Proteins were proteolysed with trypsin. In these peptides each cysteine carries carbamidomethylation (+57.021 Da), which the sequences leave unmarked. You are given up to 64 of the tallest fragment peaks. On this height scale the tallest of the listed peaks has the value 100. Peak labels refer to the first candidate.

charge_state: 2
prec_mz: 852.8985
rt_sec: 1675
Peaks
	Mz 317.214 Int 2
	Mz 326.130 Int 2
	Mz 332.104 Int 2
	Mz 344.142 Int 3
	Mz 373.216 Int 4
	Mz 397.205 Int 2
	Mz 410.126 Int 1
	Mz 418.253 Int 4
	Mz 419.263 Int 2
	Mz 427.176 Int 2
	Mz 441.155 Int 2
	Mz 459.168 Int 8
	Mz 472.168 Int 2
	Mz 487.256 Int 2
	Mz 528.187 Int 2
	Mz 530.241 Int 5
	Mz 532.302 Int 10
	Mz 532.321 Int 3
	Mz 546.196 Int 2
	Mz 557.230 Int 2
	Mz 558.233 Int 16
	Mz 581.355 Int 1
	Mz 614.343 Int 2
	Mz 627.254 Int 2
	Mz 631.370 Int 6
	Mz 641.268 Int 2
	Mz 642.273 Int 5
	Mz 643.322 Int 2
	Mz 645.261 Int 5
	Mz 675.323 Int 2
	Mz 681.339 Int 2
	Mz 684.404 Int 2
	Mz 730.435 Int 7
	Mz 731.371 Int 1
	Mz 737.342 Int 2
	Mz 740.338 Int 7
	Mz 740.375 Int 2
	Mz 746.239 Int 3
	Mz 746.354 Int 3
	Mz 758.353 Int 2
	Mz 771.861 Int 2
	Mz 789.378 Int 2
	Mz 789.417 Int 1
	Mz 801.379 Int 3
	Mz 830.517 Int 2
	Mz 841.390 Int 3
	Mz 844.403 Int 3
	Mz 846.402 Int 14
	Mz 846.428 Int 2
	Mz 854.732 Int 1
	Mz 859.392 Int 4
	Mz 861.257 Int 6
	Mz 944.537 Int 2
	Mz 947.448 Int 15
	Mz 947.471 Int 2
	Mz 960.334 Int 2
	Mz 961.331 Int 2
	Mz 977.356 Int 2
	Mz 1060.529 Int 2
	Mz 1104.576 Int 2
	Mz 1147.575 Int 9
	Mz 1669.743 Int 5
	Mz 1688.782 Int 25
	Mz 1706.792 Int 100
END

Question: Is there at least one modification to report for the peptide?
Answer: None.

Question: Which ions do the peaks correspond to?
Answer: 373.216 [y3 +PTR], 487.256 [y4 +N], 675.323 [y6 +ST], 789.378 [y7 +N], 846.402 [y8 +G], 947.448 [y9 +T], 1060.529 [y10 +I], 1147.575 [y11 +S], 681.339 [y13^2 +DV], 344.142 [b3 +EDV], 459.168 [b4 +D], 558.233 [b5 +V], 645.261 [b6 +S], 758.353 [b7 +I], 859.392 [b8 +T], 326.130 [b3-18], 441.155 [b4-18], 627.254 [b6-18], 740.338 [b7-18], 841.390 [b8-18], 530.241 [a5], 844.403 [precursor-17^2]

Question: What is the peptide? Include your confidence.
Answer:
1. EDVDVSITGNSTNPTR [0.99]

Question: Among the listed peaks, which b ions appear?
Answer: b3, b4, b5, b6, b7 and b8.

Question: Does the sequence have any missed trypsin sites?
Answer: No missed cleavages.

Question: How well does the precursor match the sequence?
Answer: Since the calculated m/z is 852.9054, the error works out to -8.1 ppm.